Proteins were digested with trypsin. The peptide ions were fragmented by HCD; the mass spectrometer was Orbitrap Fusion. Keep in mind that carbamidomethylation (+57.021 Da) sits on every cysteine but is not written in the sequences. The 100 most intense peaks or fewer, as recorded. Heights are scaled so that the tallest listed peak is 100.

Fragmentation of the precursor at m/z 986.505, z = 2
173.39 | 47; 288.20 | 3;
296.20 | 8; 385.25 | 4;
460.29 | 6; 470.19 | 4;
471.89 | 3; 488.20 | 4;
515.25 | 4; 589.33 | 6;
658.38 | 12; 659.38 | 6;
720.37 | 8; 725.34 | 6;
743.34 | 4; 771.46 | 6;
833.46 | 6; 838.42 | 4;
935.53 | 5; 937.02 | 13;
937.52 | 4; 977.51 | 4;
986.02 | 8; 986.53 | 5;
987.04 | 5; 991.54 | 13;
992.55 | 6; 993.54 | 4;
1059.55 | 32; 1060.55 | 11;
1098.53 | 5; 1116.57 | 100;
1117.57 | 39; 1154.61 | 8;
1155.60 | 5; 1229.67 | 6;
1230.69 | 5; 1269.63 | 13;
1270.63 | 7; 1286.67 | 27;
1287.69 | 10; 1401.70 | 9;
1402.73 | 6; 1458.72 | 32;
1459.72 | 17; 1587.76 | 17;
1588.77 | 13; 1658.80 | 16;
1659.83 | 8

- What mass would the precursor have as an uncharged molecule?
  1970.995 Da = 2 × (m/z − 1.00728).

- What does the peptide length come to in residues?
  Its length is 19 residues.

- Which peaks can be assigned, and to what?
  [(1116.57, "y10"), (1117.57, "y10 M+1"), (1458.72, "y14"), (1059.55, "y9"), (1286.67, "y12"), (1587.76, "y15"), (1459.72, "y14 M+1"), (1658.80, "y16"), (1269.63, "y12-NH3"), (1588.77, "y15 M+1"), (1060.55, "y9 M+1"), (1401.70, "y13"), (720.37, "y6"), (296.20, "b3-H2O"), (1270.63, "y12-NH3 M+1"), (1229.67, "y11"), (725.34, "b8-H2O"), (460.29, "y4"), (589.33, "y5"), (833.46, "y7"), (977.51, "precursor-H2O 2+"), (385.25, "b4"), (838.42, "b9-H2O"), (743.34, "b8"), (288.20, "y2")]

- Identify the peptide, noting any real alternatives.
  ITVAEGDGIGPEIMEATLR (prob. 0.99)

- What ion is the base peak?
  Peak at m/z 1116.57, assigned y10: the last 10 residues (GPEIMEATLR), charge 1+.

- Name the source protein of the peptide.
  Isocitrate dehydrogenase [NADP] (icd1, A0A0D8FWG7), residues 9 to 27.